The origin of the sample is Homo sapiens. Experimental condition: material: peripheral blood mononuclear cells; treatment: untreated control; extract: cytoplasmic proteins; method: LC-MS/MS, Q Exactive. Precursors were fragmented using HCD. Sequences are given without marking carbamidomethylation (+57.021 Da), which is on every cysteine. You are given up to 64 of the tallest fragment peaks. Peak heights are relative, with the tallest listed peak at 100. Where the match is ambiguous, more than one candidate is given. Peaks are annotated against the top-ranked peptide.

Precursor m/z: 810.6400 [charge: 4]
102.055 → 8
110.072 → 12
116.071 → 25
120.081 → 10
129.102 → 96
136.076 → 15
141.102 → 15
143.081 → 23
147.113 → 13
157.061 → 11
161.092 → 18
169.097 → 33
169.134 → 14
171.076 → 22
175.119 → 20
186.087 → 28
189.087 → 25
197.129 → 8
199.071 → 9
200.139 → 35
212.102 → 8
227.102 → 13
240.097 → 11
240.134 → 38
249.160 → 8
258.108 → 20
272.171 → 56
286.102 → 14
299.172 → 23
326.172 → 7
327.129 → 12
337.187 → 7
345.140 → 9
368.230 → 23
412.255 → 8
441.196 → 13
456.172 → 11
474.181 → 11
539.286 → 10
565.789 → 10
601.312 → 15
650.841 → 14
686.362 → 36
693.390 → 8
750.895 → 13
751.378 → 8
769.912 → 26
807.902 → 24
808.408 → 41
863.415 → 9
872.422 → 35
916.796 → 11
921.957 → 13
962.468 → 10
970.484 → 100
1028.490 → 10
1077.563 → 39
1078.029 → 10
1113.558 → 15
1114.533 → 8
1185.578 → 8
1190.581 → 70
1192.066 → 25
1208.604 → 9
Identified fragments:
175.119 → y1 +R
272.171 → y2 +P
565.789 → y9++
601.312 → y10++ +A
650.841 → y11++ +V
686.362 → y12++ +A
807.902 → y14++ +NE
872.422 → y15++ +E
921.957 → y16++ +V
970.484 → y17++ +P
1190.581 → y21++
189.087 → b2 +ST
863.415 → y15-H2O++
171.076 → b2-H2O
258.108 → b3-H2O
345.140 → b4-H2O
474.181 → b5-H2O
161.092 → a2
141.102 → internal PA-CO
143.081 → internal AA
169.097 → internal PA
169.134 → internal PV-CO
197.129 → internal PV
200.139 → internal AK
212.102 → internal NP
227.102 → internal EP
240.134 → internal PAA
326.172 → internal PEV
368.230 → internal PAAK
441.196 → internal PEVD
102.055 → imm. E
120.081 → imm. F
808.408 → y14++ iso1
Likeliest peptide: STSSEPAAKPEVDPVENEAVAPEFTNRNPR as its M+1 isotope [0.90]
Modifications: none
Elemental formula: C137H216N40O51
Theoretical neutral mass: 3237.5538 Da
Matched intensity: 61%
Protein: Large ribosomal subunit protein uL18m (MRPL18, Q9H0U6)
Taxon: Homo sapiens
Precursor neutral mass: 3238.531 Da (M+1 peak)